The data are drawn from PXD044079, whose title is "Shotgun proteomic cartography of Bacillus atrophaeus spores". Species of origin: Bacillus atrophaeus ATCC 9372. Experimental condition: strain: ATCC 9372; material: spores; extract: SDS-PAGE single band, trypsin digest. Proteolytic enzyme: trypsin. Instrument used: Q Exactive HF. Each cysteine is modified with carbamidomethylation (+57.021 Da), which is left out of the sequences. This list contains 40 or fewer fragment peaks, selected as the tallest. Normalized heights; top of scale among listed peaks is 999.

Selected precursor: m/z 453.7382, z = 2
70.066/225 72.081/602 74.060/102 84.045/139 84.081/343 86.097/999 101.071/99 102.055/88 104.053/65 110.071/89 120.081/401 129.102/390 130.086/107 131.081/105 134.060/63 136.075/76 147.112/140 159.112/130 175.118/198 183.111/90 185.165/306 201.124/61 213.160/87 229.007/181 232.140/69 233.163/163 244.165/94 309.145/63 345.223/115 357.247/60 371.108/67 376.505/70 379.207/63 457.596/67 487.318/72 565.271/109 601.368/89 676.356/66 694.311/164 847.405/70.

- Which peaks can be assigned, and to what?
  175.12 is y1 +R; 379.21 is y3 +GF; 565.27 is y5 +GE; 694.31 is y6 +E; 213.16 is b2 +VL; 185.17 is a2; 72.08 is imm V; 84.05 is imm E-H2O; 86.10 is imm L/I; 102.06 is imm E; 120.08 is imm F

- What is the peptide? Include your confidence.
  VLEGEGFR
Match confidence: fairly high